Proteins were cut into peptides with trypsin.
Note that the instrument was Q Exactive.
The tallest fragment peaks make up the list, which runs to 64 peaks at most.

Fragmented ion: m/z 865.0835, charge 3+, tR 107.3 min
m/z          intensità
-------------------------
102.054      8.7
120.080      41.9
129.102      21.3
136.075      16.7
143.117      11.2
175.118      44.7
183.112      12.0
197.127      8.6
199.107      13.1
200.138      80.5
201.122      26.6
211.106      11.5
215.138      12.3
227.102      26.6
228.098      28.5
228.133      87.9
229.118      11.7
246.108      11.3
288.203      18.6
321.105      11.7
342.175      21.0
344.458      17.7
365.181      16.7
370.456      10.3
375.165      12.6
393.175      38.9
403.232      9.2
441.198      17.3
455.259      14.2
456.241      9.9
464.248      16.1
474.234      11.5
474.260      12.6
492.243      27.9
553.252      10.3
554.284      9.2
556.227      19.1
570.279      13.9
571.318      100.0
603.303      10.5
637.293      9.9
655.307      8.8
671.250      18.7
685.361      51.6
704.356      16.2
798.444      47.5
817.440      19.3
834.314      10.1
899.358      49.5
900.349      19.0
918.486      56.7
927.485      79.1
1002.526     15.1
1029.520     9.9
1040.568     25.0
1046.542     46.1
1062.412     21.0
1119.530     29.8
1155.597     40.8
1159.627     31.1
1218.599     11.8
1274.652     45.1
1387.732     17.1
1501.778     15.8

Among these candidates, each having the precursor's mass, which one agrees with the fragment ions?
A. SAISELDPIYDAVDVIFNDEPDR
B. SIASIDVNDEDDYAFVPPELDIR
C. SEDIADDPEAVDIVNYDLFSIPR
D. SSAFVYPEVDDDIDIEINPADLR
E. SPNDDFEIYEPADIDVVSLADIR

(D)
Count of matched b and y ions: 1 for A, 4 for B, 1 for C, 15 for D and 4 for E.

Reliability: firm, 99%
Identified fragments: imm(E) = 102.054, imm(F) = 120.080, imm(Y) = 136.075, y1 = 175.118, PE-28 internal = 199.107, IN-28 internal = 200.138, EV-28 internal = 201.122, EV-18 internal = 211.106, PE internal = 227.102, b3-18 = 228.098, IN internal = 228.133, EV internal = 229.118, b3 = 246.108, y2 = 288.203, a4 = 365.181, b4-18 = 375.165, b4 = 393.175, y3 = 403.232, PEVD internal = 441.198, y8^2+ = 464.248, b5-18 = 474.234, y4 = 474.260, b5 = 492.243, PEVDD internal = 556.227, y5 = 571.318, b6-18 = 637.293, b6 = 655.307, PEVDDD internal = 671.250, y6 = 685.361, y7 = 798.444, y8 = 927.485, y9 = 1040.568, y10 = 1155.597